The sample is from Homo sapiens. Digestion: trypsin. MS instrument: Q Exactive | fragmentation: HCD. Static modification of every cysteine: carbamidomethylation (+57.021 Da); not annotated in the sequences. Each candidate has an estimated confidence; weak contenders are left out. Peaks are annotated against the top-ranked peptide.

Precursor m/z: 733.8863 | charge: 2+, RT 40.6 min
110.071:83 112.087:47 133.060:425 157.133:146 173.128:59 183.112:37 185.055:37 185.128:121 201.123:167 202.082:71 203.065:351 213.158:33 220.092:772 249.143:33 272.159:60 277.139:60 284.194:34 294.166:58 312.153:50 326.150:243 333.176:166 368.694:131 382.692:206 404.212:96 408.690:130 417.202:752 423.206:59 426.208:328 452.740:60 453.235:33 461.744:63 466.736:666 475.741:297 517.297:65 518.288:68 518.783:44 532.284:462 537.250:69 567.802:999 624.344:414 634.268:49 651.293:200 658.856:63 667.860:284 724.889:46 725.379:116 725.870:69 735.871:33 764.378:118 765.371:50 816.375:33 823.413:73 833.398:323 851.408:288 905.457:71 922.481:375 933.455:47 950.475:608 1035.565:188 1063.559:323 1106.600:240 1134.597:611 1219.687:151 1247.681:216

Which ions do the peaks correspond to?
133.060	y(1) +N
220.092	y(2) +S
333.176	y(3) +I
404.212	y(4) +A
517.297	y(5) +L
294.166	b(2) +RH
423.206	b(3) +E
537.250	b(4) +N
651.293	b(5) +N
764.378	b(6) +L
382.692	b(6)++
851.408	b(7) +S
426.208	b(7)++
950.475	b(8) +V
475.741	b(8)++
1063.559	b(9) +L
532.284	b(9)++
1134.597	b(10) +A
567.802	b(10)++
1247.681	b(11) +I
624.344	b(11)++
667.860	b(12)++ +S
202.082	y(2)-H2O
203.065	y(2)-NH3
277.139	b(2)-NH3
634.268	b(5)-NH3
833.398	b(7)-H2O
417.202	b(7)-H2O++
933.455	b(8)-NH3
466.736	b(8)-H2O++
658.856	b(12)-H2O++
823.413	a(7)
922.481	a(8)
1035.565	a(9)
1106.600	a(10)
1219.687	a(11)
725.379	parent-NH3++
157.133	internal LA-CO
173.128	internal LS-CO
183.112	internal LS-H2O
185.128	internal LA
201.123	internal LS
213.158	internal VL
272.159	internal AIS
284.194	internal VLA
110.071	imm(H)
112.087	imm(R-NH3)

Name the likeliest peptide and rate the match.
RHENNLSVLAISN (high, 99%)

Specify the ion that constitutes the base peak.
Peak m/z 567.802 -> b(10)++: the first 10 residues (RHENNLSVLA), charge 2+.

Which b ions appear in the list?
b2, b3, b4, b5, b6, b7, b8, b9, b10, b11 and b12.

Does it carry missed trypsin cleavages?
The peptide has 1, after R1.

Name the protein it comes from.
AT-rich interactive domain-containing protein 2 (ARID2, Q68CP9), residues 1792 to 1804.